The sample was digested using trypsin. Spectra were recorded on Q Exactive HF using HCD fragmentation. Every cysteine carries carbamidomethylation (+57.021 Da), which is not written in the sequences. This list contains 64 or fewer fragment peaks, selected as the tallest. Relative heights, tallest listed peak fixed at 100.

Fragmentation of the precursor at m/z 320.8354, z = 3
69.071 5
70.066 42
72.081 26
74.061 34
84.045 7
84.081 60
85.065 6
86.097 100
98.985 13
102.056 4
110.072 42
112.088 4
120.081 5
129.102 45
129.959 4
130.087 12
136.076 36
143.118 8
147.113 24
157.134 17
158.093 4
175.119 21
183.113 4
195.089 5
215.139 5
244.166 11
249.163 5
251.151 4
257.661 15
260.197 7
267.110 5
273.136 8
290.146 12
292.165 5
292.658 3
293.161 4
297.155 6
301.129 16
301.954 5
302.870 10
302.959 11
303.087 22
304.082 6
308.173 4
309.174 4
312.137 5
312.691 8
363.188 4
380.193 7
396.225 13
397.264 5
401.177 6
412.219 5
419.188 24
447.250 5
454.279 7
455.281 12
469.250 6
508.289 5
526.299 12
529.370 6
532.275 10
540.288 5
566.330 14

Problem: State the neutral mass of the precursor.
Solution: Applying (m/z − 1.00728) × 3 yields 959.484 Da.

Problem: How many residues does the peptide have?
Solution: 7 residues long.

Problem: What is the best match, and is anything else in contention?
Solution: {"HYKIEDR": 0.99}

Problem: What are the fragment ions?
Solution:
immonium E-H2O: 84.045
immonium K-NH3: 84.081
immonium L/I: 86.097
immonium E: 102.056
immonium H: 110.072
immonium R-NH3: 112.088
immonium Y: 136.076
y1-NH3: 158.093
y1: 175.119
a2: 273.136
y2: 290.146
b2: 301.129
y3-H2O: 401.177
y6++: 412.219
y3: 419.188
y4: 532.275

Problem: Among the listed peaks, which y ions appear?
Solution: y1, y2, y3, y4 and y6.

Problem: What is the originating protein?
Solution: RNA transcription, translation and transport factor protein (RTRAF, Q9Y224), residues 39 to 45.